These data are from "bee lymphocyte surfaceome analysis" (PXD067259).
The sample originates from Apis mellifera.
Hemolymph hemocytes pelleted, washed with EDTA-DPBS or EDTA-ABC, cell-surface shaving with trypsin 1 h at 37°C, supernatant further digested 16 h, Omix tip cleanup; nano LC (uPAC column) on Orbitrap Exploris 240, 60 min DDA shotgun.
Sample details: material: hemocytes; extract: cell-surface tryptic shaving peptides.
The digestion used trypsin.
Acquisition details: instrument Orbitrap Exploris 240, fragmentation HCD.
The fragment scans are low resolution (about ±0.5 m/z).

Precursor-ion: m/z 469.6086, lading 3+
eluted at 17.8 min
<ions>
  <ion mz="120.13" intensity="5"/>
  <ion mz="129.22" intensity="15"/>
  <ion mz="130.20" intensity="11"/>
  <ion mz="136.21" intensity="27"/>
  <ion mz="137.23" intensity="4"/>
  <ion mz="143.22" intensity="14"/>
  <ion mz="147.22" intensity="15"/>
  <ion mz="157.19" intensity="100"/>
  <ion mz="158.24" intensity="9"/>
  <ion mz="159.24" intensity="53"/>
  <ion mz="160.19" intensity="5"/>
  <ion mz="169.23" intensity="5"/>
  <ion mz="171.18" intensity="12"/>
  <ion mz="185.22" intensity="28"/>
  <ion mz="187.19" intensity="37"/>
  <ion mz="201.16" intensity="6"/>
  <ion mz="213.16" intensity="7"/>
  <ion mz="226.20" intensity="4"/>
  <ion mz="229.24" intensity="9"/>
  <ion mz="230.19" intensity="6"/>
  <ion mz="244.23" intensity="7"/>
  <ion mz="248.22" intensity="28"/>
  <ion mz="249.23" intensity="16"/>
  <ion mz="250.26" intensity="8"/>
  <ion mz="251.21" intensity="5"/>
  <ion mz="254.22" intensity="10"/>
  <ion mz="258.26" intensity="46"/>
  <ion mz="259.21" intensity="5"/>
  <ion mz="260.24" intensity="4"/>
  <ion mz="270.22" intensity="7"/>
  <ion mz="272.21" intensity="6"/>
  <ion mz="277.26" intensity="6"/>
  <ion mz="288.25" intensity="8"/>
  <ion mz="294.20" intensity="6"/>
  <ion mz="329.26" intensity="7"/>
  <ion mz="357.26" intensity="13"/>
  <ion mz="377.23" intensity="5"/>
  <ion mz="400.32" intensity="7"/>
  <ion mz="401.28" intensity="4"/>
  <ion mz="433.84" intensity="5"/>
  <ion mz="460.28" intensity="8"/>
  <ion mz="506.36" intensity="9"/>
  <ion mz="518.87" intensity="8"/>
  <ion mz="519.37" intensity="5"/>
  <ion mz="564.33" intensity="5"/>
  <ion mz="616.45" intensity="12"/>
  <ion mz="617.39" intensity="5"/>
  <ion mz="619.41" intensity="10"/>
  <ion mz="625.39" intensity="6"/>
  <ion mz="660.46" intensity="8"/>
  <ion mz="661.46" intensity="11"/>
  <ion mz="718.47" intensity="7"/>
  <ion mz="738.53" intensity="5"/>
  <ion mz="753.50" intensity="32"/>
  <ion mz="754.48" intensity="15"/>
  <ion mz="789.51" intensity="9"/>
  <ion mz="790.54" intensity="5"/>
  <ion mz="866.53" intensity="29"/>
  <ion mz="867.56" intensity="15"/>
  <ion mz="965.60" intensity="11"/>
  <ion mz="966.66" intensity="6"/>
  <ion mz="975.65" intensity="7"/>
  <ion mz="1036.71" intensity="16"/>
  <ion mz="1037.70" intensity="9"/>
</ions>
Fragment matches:
147.22,y(1)+
248.22,y(2)+
460.28,y(4)+
616.45,y(5)+
753.50,y(6)+
377.23,y(6)++
866.53,y(7)+
433.84,y(7)++
965.60,y(8)+
1036.71,y(9)+
518.87,y(9)++
185.22,b(2)+
272.21,b(3)+
129.22,y(1)-H2O+
254.22,b(3)-H2O+
157.19,a(2)+
244.23,a(3)+
617.39,y(5)+ 13C
754.48,y(6)+ 13C
867.56,y(7)+ 13C
966.66,y(8)+ 13C
1037.70,y(9)+ 13C
Proposed peptide: ALSVAVIHRPDTK
Confidence in the match: 99%
Chemical formula: C62H107N19O18
Monoisotopic mass: 1405.8041 Da
Precursor mass error: -0.1 ppm
Share of listed intensity explained: 47%
Bond coverage: 10 of 12
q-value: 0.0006
Taxon: Apis mellifera
Observed mass: 1405.804 Da